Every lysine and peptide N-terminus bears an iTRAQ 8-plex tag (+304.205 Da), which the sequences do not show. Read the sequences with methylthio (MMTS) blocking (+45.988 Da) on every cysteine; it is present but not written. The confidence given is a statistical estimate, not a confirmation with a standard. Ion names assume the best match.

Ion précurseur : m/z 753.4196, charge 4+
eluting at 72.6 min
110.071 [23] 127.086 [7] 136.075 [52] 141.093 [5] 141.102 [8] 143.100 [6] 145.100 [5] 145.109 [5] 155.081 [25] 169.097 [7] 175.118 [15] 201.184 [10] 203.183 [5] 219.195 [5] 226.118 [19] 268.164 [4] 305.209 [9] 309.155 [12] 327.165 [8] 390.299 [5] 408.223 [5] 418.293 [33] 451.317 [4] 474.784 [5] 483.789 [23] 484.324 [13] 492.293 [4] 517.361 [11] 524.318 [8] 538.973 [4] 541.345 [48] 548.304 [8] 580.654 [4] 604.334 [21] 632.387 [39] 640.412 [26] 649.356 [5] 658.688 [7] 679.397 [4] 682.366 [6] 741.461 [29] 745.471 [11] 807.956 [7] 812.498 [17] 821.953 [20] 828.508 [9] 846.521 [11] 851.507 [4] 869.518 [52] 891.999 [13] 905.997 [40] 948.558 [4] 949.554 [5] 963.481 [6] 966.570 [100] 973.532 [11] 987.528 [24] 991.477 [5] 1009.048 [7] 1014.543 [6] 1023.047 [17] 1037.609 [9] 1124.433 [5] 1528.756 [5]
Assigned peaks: {"175.12": "y(1) +R", "484.32": "y(4) +PIV", "541.35": "y(5) +G", "640.41": "y(6) +V", "741.46": "y(7) +T", "812.50": "y(8) +A", "869.52": "y(9) +G", "966.57": "y(10) +P", "483.79": "y(10)^2+", "1037.61": "y(11) +A", "1014.54": "y(20)^2+", "418.29": "b(1) +I", "517.36": "b(2) +V", "632.39": "b(3) +D", "745.47": "b(4) +I", "846.52": "b(5) +T", "492.29": "b(6)^2+ +H", "679.40": "b(9)^2+ +AFR", "821.95": "b(12)^2+ +PGM", "548.30": "b(12)^3+", "580.65": "b(13)^3+ +P", "906.00": "b(14)^2+ +A", "604.33": "b(14)^3+", "987.53": "b(15)^2+ +Y", "658.69": "b(15)^3+", "1023.05": "b(16)^2+ +A", "682.37": "b(16)^3+", "524.32": "y(5)-17", "851.51": "y(9)-18", "948.56": "y(10)-18", "474.78": "y(10)-18^2+", "828.51": "b(5)-18", "390.30": "a(1)", "127.09": "internal PG-28", "141.10": "internal PA-28", "155.08": "internal PG", "169.10": "internal PA", "226.12": "internal APG", "268.16": "internal GPI", "327.17": "internal PGAT", "110.07": "H immonium", "136.08": "Y immonium", "305.21": "whole tag", "949.55": "y(10)-18 M+1"}
Assignment: IVDITHAFRPGMPAYAPGATVGPIVR (confidence 99%)
PTMs: only the fixed ones
Molecular formula: C131[13C]7H220N37[15N]O35S
Calculated monoisotopic mass: 3009.6529 Da
Bonds covered: 19 of 25
Neutral mass: 3009.649 Da

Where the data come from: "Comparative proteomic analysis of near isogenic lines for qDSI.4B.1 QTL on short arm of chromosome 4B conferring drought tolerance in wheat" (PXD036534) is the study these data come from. Species of origin: Triticum aestivum. The sample: strain: near-isogenic line pair qDSI.4B.1-8; material: flag leaf; time: 7 days after anthesis; fraction: 8. The sample was digested using trypsin. Measured on Q Exactive HF.